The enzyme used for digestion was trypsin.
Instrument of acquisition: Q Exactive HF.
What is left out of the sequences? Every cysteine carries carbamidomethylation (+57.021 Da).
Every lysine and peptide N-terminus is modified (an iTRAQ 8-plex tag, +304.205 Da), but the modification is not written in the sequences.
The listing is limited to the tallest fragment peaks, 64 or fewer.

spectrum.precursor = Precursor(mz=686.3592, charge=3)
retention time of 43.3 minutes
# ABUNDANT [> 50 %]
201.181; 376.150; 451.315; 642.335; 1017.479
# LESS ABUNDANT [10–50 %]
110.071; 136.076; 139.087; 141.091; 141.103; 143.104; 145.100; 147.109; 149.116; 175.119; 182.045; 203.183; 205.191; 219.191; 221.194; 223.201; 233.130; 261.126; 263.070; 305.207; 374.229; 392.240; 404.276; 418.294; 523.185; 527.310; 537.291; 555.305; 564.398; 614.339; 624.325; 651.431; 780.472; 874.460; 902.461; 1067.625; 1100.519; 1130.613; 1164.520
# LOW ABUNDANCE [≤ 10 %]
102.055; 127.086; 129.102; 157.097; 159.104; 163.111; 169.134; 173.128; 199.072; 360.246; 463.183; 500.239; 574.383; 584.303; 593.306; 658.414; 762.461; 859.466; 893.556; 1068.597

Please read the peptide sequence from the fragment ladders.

The precursor sits at m/z 686.3592 with charge 3+, so the neutral mass is 2056.056 Da.

y-ion ladder, read starting at the C-terminus, from H2O plus a proton (19.018):
y1 451.315: +432.297 = K(+304.21)
y2 564.398: +113.083 = L/I
y3 651.431: +87.033 = S
y4 780.472: +129.041 = E
y5 893.556: +113.084 = L/I
Going from the last y ion to the whole peptide (MH+): 1163.51 = a stretch that the mass alone does not identify

b series read N-terminus first; origin at a proton (1.007):
b1 392.240: +391.233 = S with the terminal +304.21
b2 555.305: +163.065 = Y
b3 642.335: +87.030 = S
b? 1017.479: +375.144 = a stretch that the mass alone does not identify
b? 1164.520: +147.041 = M(+15.99)

Sequence with mass gaps: SYS[gap 375.144]M[Oxidation]LESLK. Leu and Ile weigh the same, so both are written L.

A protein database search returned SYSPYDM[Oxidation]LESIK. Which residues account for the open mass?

375.144 = PYD (calculated 375.143)
Peptide mass: 2056.065 Da (calculated).

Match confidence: confident
Ion assignments: 102.055 [imm. E], 136.076 [imm. Y], 233.130 [internal M[Oxidation]L-CO], 261.126 [internal M[Oxidation]L], 263.070 [internal DM[Oxidation]], 376.150 [internal PYD], 392.240 [b(1)], 451.315 [y(1)], 463.183 [internal SPYD], 523.185 [internal PYDM[Oxidation]], 527.310 [a(2)], 537.291 [b(2)-H2O], 555.305 [b(2)], 564.398 [y(2)], 614.339 [a(3)], 624.325 [b(3)-H2O], 642.335 [b(3)], 651.431 [y(3)], 762.461 [y(4)-H2O], 780.472 [y(4)], 893.556 [y(5)], 1017.479 [b(6)], 1100.519 [b(7)-CH4SO], 1164.520 [b(7)]